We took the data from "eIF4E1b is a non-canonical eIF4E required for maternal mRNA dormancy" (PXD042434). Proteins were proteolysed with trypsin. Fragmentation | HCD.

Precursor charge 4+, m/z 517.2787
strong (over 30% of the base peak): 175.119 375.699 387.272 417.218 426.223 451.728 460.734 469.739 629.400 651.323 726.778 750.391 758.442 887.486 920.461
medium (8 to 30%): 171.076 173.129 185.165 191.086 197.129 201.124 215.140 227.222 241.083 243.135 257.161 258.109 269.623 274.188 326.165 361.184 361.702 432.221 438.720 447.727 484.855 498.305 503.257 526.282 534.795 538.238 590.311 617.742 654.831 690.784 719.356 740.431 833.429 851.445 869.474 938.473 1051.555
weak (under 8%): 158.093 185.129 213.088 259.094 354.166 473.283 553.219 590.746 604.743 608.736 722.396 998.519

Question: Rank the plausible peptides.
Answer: HREDLVTSLQEELELVR - almost certain, 99%

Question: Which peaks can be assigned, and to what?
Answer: 158.093 (y1-NH3+), 173.129 (int. VT-CO), 175.119 (y1+), 201.124 (int. VT), 215.140 (int. EL-CO), 241.083 (int. EE-H2O), 243.135 (int. EL), 257.161 (y2-NH3+), 258.109 (int. QE), 259.094 (int. EE), 269.623 (b4++), 274.188 (y2+), 326.165 (b5++), 375.699 (b6++), 387.272 (y3+), 417.218 (b7-H2O++), 426.223 (b7++), 460.734 (b8-H2O++), 469.739 (b8++), 498.305 (y4-H2O+), 526.282 (b9++), 538.238 (b4+), 590.311 (b10++), 629.400 (y5+), 651.323 (b5+), 654.831 (b11++), 719.356 (b12++), 722.396 (a6+), 740.431 (y6-H2O+), 750.391 (b6+), 758.442 (y6+), 833.429 (b7-H2O+), 851.445 (b7+), 869.474 (y7-H2O+), 887.486 (y7+), 920.461 (b8-H2O+), 938.473 (b8+), 998.519 (y8-NH3+), 1051.555 (b9+)

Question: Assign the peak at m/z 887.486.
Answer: m/z: 887.486 | Ion: y7+ | Description: the last 7 residues (EELELVR), charge 1+

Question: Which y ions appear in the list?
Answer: y1, y2, y3, y5, y6 and y7.